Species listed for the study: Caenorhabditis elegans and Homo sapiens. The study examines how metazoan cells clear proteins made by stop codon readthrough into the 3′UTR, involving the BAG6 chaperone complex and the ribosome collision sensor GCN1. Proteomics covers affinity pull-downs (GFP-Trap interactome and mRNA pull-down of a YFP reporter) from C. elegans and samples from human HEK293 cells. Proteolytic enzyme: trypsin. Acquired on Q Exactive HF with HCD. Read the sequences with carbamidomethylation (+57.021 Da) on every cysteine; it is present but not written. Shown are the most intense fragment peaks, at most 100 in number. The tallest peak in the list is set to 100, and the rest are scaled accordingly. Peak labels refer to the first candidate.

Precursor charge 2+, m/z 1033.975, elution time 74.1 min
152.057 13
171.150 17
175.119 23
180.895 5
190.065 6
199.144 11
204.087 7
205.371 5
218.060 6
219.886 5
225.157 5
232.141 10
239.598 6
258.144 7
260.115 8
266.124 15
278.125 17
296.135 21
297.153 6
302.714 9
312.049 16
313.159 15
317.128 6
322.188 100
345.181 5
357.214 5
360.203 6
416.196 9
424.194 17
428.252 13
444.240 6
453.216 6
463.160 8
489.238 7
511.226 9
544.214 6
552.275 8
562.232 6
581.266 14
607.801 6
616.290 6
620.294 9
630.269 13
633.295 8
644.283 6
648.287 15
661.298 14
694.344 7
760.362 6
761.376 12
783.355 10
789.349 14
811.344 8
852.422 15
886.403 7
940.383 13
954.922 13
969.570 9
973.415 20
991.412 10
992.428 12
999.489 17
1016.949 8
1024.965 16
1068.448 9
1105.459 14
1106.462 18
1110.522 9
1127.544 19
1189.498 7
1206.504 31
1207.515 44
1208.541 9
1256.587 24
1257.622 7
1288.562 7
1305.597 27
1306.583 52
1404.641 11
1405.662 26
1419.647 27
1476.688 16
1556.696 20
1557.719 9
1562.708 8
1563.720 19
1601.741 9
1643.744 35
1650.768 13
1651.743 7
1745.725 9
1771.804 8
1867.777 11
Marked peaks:
* 175.119 = y1
* 258.144 = int ISG
* 278.125 = b3-H2O
* 296.135 = b3
* 322.188 = y2
* 424.194 = b4
* 511.226 = b5
* 581.266 = y5
* 620.294 = y11-NH3^2+
* 630.269 = b6-H2O
* 648.287 = b6
* 694.344 = y6
* 783.355 = a7
* 811.344 = b7
* 852.422 = y8
* 886.403 = y15^2+
* 940.383 = b8
* 954.922 = y16^2+
* 999.489 = y9
* 1024.965 = precursor-H2O^2+
* 1068.448 = b9
* 1110.522 = y10-NH3
* 1127.544 = y10
* 1256.587 = y11
* 1419.647 = y12
* 1556.696 = y13
* 1643.744 = y14
* 1745.725 = b16
* 1771.804 = y15
Best candidate: ASHQSHYEQFGTISGDFR
Assignment confidence: 0.99
Theoretical neutral mass: 2065.9242 Da
Matched intensity: 41%
Backbone bonds with an ion: 13 of 17
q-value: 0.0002
Protein's organism: Caenorhabditis elegans
Neutral mass: 2065.935 Da